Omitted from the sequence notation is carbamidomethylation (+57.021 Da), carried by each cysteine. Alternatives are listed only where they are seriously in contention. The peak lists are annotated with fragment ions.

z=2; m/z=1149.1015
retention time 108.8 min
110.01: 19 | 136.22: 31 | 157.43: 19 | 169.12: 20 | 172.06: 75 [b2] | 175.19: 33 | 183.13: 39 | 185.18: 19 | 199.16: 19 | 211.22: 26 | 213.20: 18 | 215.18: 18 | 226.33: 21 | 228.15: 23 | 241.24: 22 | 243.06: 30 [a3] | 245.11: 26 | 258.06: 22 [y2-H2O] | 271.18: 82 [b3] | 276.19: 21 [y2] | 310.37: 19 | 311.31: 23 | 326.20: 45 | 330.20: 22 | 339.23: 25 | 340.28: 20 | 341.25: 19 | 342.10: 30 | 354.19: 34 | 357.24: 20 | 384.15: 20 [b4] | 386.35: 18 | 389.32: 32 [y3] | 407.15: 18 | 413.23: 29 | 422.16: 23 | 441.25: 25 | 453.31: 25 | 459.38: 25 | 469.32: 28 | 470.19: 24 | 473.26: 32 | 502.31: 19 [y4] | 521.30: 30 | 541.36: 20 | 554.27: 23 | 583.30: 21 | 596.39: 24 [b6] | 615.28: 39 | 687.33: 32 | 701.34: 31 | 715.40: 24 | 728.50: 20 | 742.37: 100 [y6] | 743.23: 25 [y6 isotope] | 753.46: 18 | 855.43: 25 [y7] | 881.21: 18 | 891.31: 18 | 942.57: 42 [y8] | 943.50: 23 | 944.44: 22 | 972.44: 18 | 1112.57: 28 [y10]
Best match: GNVIDPLDM[Oxidation]VDGISLPE[Methyl]LLEK (85%)
Mods: oxidation on M9 and methylation on E17
Calculated mass: 2296.1872 Da
Precursor mass error: +0.5 ppm
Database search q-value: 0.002
Neutral mass: 2296.188 Da
Order taken from the database: G1-N2, D5-P6, L7-D11, G12-I13, P16-E17, E20-K21

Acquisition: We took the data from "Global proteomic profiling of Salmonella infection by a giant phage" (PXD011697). This sample is of Salmonella phage SPN3US origin. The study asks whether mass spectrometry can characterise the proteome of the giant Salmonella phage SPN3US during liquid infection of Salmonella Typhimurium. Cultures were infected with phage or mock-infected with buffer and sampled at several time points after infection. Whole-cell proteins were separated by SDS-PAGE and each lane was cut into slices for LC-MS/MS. Sample conditions: material: cells; medium: M9CA medium with glucose. Enzyme used for proteolysis: trypsin. Acquisition was done on Orbitrap Fusion Lumos. Fragment tolerance: 0.5 m/z.